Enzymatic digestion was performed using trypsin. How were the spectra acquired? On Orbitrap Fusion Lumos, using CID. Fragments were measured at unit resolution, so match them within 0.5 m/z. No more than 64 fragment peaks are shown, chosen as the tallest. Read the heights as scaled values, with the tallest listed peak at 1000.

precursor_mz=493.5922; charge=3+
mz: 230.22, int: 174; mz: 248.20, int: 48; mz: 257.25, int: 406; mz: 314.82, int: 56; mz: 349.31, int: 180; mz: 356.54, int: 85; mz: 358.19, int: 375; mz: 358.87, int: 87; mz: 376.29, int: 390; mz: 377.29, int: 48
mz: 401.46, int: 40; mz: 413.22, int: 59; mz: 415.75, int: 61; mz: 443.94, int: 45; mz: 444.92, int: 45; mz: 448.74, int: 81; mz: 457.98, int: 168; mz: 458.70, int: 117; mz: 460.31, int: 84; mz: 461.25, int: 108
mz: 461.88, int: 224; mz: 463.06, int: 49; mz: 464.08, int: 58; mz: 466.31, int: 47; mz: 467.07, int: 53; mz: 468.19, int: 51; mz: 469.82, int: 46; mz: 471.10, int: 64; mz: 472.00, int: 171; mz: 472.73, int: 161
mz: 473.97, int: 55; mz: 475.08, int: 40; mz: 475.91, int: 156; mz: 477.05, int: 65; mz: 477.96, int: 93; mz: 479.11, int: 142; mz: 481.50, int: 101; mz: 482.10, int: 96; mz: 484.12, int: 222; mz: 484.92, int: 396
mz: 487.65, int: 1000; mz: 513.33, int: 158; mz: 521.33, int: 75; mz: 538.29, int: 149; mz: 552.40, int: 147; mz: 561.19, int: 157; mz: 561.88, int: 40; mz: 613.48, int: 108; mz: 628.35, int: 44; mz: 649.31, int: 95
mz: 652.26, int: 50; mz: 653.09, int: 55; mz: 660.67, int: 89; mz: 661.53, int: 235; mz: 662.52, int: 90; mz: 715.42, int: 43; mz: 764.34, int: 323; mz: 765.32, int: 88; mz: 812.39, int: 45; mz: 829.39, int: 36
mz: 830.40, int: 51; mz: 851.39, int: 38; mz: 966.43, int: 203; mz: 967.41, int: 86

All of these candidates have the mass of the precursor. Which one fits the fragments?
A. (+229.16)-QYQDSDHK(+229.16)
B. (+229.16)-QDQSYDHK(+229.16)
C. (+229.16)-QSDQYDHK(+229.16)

A, namely (+229.16)-QYQDSDHK(+229.16).

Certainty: 99%
Labelled peaks: y2++ 257.25; y4-H2O++ 349.31; b1 or y4++ 358.19; y1 376.29; y1 iso1 377.29; y5++ 415.75; precursor-H2O+++ 487.65; y2 513.33; b2 521.33; b7++ or y7-H2O++ 552.40; y7++ 561.19; y3 628.35; b3 649.31; y4 715.42; b4 764.34; b4 iso1 765.32; y5-H2O 812.39; y5 830.40; b5 851.39; b6 966.43; b6 iso1 967.41